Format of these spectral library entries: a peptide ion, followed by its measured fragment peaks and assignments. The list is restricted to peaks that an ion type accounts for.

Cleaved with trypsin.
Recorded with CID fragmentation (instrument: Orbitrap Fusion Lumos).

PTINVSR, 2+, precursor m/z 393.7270
171.113:14 (a2)
175.119:2 (y1)
181.097:7 (b2-H2O)
199.107:20 (b2)
262.151:10 (y2)
294.181:8 (b3-H2O)
312.192:4 (b3)
361.219:7 (y3)
384.721:17 (prec-H2O^2)
385.214:9 (prec-NH3^2)
426.235:3 (b4)
475.262:42 (y4)
525.304:3 (b5)
588.346:100 (y5)
671.382:3 (y6-H2O)
689.393:44 (y6)
Confidence: confident